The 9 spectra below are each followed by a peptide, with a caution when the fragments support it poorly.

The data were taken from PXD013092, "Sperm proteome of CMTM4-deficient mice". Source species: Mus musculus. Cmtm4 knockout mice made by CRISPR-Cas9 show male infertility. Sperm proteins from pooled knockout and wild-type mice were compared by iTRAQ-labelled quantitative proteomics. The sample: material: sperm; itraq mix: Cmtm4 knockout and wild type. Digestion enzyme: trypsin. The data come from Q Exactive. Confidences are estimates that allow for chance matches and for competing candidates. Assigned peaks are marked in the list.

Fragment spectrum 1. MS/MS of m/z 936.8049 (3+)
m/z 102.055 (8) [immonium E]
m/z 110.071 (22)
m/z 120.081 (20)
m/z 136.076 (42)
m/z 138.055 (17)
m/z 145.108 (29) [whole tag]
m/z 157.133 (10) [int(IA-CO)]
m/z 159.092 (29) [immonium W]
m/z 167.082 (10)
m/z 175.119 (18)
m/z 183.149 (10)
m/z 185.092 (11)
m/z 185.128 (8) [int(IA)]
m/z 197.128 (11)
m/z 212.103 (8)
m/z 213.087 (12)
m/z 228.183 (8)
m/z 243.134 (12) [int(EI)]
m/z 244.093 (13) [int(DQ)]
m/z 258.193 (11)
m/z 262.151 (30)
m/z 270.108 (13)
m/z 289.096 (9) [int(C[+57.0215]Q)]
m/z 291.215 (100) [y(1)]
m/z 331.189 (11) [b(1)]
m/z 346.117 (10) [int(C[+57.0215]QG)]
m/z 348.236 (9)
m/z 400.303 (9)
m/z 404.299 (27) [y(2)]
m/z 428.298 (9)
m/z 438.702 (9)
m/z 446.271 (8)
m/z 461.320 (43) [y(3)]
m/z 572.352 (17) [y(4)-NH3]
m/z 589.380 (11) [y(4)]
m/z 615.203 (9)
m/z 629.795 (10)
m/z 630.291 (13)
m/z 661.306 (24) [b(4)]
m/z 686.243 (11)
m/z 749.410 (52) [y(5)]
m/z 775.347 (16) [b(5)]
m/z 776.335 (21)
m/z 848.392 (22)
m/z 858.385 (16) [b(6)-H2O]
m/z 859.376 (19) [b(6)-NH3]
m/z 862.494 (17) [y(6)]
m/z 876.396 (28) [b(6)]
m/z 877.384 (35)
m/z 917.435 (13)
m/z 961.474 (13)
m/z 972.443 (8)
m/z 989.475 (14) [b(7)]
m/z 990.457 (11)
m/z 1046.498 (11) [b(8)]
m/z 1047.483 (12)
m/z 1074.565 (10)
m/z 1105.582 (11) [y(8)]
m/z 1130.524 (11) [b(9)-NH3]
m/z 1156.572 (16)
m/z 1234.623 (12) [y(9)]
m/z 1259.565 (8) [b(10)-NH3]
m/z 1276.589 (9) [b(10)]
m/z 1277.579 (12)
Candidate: [+144.1021]-WNTDNTLGTEIAIEDQIC[+57.0215]QGLK[+144.1021] at M+1 (weak)

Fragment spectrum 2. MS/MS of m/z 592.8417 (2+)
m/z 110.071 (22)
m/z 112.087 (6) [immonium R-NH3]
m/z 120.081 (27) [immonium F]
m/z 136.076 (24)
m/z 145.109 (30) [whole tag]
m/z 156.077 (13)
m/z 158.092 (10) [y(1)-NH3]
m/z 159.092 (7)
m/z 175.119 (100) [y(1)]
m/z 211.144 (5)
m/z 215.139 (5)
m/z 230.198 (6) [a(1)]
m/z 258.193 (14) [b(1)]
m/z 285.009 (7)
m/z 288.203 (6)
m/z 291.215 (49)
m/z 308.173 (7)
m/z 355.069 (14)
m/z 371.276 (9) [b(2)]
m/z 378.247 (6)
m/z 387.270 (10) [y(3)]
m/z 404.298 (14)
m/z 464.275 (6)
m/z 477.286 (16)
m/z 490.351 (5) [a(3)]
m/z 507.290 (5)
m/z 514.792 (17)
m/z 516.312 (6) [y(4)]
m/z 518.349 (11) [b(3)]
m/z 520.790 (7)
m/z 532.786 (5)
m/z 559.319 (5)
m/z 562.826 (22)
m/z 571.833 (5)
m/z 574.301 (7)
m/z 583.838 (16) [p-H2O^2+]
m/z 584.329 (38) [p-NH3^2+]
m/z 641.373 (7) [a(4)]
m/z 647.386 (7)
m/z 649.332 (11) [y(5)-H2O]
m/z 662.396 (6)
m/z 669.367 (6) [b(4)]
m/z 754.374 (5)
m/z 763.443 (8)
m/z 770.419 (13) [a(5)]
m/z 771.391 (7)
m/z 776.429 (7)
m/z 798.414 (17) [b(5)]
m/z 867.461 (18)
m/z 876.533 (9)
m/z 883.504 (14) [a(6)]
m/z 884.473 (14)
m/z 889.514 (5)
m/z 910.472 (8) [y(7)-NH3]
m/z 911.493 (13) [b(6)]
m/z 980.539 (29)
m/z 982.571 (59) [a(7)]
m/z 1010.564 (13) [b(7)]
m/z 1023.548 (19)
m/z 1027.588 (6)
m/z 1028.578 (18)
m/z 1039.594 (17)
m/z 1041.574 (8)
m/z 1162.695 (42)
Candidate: [+144.1021]-LLFEELVR, carrying a sodium ion in place of a proton (+21.982 Da) at an undetermined site (strong)
From protein: Isoform M1 of Pyruvate kinase PKM (Pkm, P52480-2)

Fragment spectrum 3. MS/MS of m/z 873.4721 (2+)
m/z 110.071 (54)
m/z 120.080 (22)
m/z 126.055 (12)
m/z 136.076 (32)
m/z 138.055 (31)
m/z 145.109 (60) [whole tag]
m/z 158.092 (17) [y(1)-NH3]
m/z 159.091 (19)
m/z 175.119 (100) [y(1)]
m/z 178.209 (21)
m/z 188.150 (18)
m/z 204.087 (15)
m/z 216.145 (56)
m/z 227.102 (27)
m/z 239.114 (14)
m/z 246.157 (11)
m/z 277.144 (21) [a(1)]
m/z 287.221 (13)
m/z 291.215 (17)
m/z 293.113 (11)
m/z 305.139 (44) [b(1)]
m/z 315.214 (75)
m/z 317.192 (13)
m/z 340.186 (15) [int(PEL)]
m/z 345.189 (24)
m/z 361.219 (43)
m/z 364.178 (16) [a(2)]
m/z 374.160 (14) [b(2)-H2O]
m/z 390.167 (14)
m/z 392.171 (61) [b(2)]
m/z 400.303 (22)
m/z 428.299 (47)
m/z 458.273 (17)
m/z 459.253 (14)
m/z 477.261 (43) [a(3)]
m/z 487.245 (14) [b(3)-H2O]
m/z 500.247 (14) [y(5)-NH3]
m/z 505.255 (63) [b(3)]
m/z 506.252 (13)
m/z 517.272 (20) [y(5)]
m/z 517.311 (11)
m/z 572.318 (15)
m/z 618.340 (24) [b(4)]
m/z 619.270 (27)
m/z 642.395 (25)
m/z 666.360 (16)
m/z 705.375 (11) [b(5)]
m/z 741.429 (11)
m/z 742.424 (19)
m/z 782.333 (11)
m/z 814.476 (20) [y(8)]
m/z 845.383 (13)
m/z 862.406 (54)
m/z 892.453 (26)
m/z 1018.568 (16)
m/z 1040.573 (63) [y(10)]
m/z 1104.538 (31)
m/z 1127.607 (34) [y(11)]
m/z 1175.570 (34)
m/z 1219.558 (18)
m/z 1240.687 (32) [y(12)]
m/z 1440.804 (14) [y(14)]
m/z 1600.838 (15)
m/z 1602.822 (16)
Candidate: [+144.1021]-C[+57.0215]SILSPELALPTGSR at M+1 (very strong)
Theoretical neutral mass: 1743.9311 Da; From protein: E3 ubiquitin-protein ligase MYCBP2 (Mycbp2, Q7TPH6)

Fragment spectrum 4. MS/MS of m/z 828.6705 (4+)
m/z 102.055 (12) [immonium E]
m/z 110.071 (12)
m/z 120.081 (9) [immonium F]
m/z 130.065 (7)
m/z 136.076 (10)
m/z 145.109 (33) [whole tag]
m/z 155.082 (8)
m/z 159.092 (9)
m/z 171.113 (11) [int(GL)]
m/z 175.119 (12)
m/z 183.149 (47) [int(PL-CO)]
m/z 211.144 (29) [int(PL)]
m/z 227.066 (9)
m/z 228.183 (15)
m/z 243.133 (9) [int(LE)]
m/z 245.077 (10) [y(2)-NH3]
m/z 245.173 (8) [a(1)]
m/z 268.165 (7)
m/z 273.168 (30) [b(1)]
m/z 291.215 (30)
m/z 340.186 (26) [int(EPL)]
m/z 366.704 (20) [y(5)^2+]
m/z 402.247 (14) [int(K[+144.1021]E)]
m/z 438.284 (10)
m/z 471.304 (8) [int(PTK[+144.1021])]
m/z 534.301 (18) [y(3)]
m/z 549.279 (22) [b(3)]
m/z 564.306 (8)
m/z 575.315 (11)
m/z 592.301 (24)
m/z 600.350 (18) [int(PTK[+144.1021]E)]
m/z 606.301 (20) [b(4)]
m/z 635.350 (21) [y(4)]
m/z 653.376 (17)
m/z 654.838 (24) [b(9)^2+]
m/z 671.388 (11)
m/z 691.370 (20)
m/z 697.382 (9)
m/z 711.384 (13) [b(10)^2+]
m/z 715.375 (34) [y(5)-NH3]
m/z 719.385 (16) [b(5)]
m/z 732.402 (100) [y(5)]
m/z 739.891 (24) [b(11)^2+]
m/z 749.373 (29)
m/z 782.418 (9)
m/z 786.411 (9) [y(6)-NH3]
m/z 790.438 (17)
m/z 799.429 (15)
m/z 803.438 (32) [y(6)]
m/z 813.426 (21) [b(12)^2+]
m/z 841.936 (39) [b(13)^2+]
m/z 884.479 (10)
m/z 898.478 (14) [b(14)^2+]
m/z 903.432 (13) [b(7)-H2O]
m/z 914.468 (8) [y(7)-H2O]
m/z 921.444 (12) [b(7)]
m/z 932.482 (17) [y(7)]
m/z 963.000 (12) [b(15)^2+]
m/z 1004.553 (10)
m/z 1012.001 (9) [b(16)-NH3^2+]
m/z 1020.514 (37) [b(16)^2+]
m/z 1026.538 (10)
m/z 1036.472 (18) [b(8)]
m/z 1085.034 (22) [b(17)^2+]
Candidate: [+144.1021]-QFEGLSDDK[+144.1021]LGFGLEDEPLEAPTK[+144.1021]EN at M+1 (very strong)
Theoretical neutral mass: 3309.6618 Da; From protein: Erlin-2 (Erlin2, Q8BFZ9)

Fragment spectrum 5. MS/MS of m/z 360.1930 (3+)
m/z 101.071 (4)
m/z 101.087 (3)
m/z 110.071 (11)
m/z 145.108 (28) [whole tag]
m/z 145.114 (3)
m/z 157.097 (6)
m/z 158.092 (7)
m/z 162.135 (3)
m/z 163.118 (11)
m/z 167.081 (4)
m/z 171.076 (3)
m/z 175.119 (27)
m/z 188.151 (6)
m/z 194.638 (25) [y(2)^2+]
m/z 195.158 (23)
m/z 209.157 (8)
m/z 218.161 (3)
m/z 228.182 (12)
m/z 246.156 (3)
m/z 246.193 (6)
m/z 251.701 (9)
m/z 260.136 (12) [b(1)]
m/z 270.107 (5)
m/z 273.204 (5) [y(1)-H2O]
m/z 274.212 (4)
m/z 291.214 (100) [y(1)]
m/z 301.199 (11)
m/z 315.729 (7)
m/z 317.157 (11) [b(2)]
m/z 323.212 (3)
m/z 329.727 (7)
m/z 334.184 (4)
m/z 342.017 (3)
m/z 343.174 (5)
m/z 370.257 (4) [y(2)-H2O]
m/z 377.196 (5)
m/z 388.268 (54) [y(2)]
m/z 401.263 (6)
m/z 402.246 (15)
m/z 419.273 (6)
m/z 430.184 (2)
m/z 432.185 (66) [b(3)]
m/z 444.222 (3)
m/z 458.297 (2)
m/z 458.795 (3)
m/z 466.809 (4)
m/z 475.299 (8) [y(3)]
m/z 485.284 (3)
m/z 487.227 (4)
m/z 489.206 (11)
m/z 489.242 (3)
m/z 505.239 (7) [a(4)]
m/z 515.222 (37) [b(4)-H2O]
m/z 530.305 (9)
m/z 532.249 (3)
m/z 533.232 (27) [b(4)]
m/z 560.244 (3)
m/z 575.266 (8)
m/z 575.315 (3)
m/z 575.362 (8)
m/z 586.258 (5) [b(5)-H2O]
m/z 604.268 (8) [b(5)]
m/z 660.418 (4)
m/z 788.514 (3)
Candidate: [+144.1021]-N[+0.9840]GDTASPK[+144.1021] (very strong)
Theoretical neutral mass: 1077.5546 Da; From protein: Protein disulfide-isomerase (P4hb, P09103)

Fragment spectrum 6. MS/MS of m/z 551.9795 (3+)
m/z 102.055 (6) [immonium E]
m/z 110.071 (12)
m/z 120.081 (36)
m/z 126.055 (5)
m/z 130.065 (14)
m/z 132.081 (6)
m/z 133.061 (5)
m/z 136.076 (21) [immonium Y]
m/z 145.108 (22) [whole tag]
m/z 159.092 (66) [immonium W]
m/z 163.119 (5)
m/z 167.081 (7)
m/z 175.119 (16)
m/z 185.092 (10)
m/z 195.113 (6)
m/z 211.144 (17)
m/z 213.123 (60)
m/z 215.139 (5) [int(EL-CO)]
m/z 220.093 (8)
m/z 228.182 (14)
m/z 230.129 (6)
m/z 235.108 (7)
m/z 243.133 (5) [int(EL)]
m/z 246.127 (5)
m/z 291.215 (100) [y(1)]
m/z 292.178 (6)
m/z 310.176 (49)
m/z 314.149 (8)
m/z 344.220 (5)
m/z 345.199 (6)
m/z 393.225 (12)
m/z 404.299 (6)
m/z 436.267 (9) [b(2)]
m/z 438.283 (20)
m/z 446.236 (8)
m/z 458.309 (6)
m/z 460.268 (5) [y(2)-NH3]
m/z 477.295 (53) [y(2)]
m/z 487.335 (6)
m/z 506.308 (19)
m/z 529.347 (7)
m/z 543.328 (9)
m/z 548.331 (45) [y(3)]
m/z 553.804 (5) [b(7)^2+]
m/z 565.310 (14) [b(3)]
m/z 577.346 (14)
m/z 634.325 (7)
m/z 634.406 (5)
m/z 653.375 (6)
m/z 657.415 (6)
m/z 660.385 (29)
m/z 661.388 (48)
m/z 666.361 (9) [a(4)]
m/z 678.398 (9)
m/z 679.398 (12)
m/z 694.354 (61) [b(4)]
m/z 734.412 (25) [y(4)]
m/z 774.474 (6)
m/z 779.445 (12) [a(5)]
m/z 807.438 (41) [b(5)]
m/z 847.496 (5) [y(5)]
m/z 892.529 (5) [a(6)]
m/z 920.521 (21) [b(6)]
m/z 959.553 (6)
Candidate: K[+144.1021]YEELLWAWK[+144.1021] (strong) or [+144.1021]-KYEELLWAWK[+144.1021] (very weak)
Same sequence; the site is what is uncertain.
Theoretical neutral mass: 1652.9170 Da; From protein: Angiotensin-converting enzyme (Ace, P09470)

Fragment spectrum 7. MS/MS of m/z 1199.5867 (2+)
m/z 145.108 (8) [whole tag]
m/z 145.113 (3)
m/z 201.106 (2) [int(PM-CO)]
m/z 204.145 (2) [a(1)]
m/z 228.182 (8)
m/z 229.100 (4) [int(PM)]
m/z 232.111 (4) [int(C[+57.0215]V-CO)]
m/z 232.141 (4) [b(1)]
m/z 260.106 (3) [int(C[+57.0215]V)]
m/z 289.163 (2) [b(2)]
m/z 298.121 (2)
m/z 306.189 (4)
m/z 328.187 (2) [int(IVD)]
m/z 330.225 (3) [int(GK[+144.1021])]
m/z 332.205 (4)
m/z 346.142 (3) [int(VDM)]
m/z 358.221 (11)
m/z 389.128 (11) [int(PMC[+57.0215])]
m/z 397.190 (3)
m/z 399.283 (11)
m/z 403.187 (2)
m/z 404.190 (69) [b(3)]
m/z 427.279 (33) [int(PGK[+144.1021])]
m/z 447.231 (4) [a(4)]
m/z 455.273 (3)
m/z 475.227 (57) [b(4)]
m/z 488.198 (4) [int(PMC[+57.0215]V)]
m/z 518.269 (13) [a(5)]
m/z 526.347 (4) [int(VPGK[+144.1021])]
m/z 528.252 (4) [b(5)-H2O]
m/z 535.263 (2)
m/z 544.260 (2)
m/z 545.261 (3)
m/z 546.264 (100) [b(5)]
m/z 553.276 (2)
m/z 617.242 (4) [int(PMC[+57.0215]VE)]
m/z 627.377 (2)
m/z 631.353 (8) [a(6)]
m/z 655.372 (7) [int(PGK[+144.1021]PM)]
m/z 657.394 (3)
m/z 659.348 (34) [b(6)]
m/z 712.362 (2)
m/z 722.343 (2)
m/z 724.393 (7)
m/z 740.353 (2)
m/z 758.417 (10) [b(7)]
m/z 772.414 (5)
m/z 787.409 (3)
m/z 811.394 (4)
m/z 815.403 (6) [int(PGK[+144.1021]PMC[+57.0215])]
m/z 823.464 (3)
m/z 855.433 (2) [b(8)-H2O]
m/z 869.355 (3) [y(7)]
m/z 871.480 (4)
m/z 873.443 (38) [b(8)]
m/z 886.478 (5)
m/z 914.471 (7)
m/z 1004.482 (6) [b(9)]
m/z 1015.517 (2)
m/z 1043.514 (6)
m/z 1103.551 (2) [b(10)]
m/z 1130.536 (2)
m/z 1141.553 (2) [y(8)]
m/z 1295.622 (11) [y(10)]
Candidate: [+144.1021]-SGDAAIVDMVPGK[+144.1021]PMC[+57.0215]VESF (very strong)
Theoretical neutral mass: 2397.1622 Da; From protein: Elongation factor 1-alpha 1 (Eef1a1, P10126)

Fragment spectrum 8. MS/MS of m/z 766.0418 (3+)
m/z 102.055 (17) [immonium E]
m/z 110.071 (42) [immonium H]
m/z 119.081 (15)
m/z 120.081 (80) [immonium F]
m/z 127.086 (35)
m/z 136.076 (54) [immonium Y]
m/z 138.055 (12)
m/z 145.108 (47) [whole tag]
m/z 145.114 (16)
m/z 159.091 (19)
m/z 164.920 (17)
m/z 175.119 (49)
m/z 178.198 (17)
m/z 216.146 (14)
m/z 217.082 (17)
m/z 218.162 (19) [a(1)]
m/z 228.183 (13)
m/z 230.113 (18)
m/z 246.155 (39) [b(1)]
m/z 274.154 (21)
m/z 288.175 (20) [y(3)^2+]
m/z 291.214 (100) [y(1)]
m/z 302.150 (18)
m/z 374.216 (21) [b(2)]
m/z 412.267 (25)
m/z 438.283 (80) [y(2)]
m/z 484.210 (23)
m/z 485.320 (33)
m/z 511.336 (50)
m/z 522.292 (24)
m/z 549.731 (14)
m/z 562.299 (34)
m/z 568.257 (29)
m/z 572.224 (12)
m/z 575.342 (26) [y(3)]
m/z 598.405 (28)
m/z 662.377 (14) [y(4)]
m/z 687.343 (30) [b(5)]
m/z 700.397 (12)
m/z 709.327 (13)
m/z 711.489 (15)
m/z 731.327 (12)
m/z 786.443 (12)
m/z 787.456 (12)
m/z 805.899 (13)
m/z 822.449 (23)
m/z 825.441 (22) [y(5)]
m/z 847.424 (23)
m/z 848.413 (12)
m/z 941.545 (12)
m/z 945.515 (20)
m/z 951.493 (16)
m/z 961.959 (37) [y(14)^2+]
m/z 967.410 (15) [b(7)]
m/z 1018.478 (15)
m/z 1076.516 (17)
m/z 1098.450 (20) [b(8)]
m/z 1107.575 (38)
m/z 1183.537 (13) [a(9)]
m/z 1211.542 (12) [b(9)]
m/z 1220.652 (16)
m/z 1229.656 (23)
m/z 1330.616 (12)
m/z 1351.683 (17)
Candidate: [+144.1021]-TQPTDEEMLFIYSHFK[+144.1021] with a sodium ion in place of a proton (+21.982 Da); the site is not settled (strong)
From protein: Acyl-CoA-binding protein (Dbi, P31786)

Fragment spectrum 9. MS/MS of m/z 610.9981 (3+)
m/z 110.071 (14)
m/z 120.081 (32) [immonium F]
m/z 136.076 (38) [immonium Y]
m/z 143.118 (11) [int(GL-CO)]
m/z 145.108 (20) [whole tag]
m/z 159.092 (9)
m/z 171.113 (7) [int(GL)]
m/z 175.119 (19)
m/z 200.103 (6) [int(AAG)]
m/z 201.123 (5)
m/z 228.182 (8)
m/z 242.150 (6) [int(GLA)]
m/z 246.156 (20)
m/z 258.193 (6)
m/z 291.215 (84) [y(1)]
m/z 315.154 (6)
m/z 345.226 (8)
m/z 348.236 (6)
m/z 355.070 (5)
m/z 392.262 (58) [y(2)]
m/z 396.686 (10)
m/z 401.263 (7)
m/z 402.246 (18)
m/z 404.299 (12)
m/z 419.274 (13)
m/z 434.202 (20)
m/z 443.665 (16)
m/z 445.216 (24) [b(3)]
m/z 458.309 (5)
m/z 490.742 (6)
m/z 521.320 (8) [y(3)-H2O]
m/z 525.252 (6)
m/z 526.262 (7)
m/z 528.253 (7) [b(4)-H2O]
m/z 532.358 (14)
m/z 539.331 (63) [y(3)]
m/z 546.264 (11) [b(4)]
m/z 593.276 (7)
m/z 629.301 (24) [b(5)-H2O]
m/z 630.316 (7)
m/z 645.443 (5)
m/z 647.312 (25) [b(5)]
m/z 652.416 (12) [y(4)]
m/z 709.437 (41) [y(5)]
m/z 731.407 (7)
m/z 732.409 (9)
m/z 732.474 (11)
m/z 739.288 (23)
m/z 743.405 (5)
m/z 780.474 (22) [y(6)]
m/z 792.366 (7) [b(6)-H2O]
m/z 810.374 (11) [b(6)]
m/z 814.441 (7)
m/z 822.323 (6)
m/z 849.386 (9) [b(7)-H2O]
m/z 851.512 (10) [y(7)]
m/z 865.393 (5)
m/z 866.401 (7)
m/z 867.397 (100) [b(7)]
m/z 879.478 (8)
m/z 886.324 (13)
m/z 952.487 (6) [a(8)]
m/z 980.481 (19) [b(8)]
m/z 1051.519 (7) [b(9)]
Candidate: [+144.1021]-ANN[+0.9840]TTYGLAAGLFTK[+144.1021] (weak) or [+144.1021]-AN[+0.9840]NTTYGLAAGLFTK[+144.1021] (weak)
Same sequence; the site is what is uncertain.
From protein: Aldehyde dehydrogenase 1A1 (Aldh1a1, P24549)